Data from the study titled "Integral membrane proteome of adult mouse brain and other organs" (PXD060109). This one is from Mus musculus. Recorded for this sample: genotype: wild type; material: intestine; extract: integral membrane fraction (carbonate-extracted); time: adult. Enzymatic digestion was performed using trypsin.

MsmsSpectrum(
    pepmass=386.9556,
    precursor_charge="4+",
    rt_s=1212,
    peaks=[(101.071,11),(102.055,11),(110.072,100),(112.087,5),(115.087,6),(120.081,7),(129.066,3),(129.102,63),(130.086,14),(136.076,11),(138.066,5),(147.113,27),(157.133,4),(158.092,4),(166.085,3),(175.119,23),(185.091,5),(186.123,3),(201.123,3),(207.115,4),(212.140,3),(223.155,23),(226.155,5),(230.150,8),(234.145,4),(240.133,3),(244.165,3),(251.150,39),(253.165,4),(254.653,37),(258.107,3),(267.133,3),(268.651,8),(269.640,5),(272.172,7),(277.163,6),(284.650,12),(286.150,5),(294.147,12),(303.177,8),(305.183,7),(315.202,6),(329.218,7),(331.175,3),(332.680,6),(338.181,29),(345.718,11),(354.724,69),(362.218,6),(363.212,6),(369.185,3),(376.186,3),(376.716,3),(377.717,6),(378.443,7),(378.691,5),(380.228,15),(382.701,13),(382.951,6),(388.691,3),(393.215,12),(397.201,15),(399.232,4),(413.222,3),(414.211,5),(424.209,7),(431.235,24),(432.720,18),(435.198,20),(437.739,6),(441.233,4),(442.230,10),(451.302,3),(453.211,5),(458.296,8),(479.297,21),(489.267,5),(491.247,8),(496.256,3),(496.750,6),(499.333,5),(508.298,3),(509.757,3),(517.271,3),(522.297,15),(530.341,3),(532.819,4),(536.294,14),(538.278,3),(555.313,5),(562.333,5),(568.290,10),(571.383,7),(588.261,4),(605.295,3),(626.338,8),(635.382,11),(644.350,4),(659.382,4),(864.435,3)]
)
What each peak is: y1 +R at 175.119, y2 +Q at 303.177, y3 +Q at 431.235, y4 +H at 568.290, y4(2+) at 284.650, y6(2+) +AL at 376.716, y7(2+) +E at 441.233, b3 +LRE at 399.232, b4 +H at 536.294, b4(2+) at 268.651, b5(2+) +Q at 332.680, b6(2+) +E at 397.201, b7 +A at 864.435, b7(2+) at 432.720, b8(2+) +L at 489.267, y1-NH3 at 158.092, y2-NH3 at 286.150, y3-H2O at 413.222, y3-NH3 at 414.211, y8-H2O(2+) at 496.256, y8-NH3(2+) at 496.750, b2-NH3 at 253.165, b6-NH3(2+) at 388.691, b7-NH3(2+) at 424.209, a4 at 508.298, precursor-NH3(4+) at 382.701, int QEAL at 442.230, Imm-Q at 101.071, Imm-E at 102.055, Imm-H at 110.072, Imm-R-NH3 at 112.087, precursor-NH3(4+) M+1 at 382.951
ID: LREHQEALHQQR [99%]
Modified residues: none
Formula: C64H105N25O20
Calculated mass: 1543.7968 Da
Precursor error: -2.2 ppm
Backbone bonds with an ion: 9 of 11
From protein: Golgi integral membrane protein 4 (Golim4, Q8BXA1)
Position in protein: 390-401
Measured neutral mass: 1543.793 Da